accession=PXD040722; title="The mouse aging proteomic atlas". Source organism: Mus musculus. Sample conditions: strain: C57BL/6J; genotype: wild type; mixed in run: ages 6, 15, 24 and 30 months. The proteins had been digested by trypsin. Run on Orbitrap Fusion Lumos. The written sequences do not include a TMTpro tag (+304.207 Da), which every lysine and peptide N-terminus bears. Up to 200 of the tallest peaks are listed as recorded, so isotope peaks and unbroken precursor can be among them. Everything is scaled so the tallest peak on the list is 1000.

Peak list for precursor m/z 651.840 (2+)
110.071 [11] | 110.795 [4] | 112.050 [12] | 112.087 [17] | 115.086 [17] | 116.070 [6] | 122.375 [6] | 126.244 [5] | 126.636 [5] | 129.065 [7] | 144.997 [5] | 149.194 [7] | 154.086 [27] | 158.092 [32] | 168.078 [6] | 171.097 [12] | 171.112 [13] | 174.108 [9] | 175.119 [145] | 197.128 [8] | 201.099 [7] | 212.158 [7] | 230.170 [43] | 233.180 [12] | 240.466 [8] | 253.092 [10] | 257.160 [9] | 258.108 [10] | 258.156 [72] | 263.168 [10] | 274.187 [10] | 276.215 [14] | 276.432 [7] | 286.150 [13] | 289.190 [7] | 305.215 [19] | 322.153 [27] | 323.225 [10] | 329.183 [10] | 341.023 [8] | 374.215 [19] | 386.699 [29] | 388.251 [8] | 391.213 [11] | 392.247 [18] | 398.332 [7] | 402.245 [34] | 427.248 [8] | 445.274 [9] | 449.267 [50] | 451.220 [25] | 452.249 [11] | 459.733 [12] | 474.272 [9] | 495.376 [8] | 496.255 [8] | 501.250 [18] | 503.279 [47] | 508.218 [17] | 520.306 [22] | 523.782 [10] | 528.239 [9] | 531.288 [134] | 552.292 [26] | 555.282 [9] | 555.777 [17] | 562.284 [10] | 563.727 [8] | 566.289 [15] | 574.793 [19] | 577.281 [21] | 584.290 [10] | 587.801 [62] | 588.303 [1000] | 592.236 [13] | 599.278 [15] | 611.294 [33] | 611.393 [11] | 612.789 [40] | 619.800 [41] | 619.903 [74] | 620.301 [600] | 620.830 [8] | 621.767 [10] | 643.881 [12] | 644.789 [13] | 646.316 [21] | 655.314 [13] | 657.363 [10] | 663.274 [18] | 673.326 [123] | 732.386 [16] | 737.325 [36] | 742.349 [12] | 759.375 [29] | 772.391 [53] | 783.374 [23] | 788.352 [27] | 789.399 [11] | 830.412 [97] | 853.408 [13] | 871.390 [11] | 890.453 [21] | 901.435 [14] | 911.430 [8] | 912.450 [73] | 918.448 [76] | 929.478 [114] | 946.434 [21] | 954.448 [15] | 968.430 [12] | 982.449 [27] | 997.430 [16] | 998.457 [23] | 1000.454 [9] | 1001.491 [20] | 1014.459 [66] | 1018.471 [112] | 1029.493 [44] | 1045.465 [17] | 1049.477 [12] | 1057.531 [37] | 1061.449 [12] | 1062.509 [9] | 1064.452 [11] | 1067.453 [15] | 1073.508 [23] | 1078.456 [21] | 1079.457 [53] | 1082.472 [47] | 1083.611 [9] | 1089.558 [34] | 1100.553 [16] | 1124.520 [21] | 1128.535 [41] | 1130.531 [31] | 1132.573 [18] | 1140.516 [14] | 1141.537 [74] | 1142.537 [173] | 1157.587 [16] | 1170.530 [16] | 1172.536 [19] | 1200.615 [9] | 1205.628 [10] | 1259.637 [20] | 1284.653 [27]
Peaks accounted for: [(175.119, "y1 +R"), (274.187, "y2 +V"), (402.245, "y3 +Q"), (531.288, "y4 +E"), (646.316, "y5 +D"), (783.374, "y6 +H"), (911.430, "y7 +Q"), (392.247, "b1 +S"), (520.306, "b2 +Q"), (657.363, "b3 +H"), (772.391, "b4 +D"), (386.699, "b4^2"), (901.435, "b5 +E"), (451.220, "b5^2"), (1029.493, "b6 +Q"), (158.092, "y1-17"), (257.160, "y2-17"), (503.279, "b2-17"), (555.777, "b7-18^2"), (1001.491, "a6"), (110.071, "imm(H)"), (112.087, "imm(R-17)"), (305.215, "tag ion")]
Ranking:
- SQHDEQVR - 0.90
PTMs: only the fixed ones
Formula: C47[13C]7H88N16[15N]2O19
Matched intensity: 15%
Bonds covered: 7 of 7
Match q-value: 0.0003
Source protein: Lamin-B2 (Lmnb2, P21619)
Measured neutral mass: 1301.665 Da